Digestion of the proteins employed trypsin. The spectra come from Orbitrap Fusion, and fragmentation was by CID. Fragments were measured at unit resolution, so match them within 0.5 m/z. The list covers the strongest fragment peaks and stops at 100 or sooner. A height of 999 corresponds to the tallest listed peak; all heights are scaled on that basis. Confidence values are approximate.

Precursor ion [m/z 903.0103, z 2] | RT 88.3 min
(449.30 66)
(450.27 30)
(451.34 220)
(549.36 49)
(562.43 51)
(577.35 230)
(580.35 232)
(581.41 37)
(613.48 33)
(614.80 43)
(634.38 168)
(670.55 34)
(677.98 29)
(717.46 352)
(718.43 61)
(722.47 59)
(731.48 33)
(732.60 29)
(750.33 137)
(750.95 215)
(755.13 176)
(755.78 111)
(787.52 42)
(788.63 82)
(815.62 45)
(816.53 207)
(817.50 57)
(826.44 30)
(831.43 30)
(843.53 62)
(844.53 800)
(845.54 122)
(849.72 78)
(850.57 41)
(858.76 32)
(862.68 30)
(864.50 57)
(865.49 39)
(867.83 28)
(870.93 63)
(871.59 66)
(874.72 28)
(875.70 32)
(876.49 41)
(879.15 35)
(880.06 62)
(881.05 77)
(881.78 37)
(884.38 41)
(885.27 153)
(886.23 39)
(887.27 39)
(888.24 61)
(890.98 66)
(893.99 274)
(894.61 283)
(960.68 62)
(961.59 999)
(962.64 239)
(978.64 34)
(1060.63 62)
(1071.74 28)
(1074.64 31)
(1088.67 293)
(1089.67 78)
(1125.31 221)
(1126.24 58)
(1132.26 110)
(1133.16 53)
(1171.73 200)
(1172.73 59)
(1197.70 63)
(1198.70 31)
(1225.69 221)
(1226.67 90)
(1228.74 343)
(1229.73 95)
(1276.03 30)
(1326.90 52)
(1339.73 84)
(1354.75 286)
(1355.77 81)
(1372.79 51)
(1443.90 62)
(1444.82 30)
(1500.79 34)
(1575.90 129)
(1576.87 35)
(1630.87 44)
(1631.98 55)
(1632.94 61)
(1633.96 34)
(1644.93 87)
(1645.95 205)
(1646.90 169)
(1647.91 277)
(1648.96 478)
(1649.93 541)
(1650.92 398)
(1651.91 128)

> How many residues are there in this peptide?
Length: 11 residues.

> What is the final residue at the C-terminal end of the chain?
K, that is, lysine.

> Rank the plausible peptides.
1. (+304.21)-GSQGPLPFHEK(+304.21), 0.99

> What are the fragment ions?
961.59	y5
844.53	b6
717.46	y3
1228.74	y8
1088.67	b8
1354.75	b10
893.99	parent-18^2+
962.64	y5 isotope
580.35	y2
577.35	b3
1225.69	b9
451.34	y1
816.53	a6
1171.73	y7
634.38	b4
845.54	b6 isotope
1229.73	y8 isotope
1226.67	b9 isotope
1339.73	y9-17
1355.77	b10 isotope
1089.67	b8 isotope
449.30	b2
1197.70	a9
1443.90	y10
1060.63	a8
718.43	y3 isotope
722.47	y10^2+
1172.73	y7 isotope
864.50	y4
562.43	y2-18
549.36	a3
865.49	y4 isotope
581.41	y2 isotope
731.48	b5
1074.64	y6
1444.82	y10 isotope
826.44	b6-18

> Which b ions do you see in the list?
b2, b3, b4, b5, b6, b8, b9 and b10.

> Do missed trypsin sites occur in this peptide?
No site was missed.

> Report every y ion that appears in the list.
y1, y2, y3, y4, y5, y6, y7, y8 and y10.

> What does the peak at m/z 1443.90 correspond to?
m/z 1443.90, ion y10, the last 10 residues (SQGPLPFHEK), charge 1+.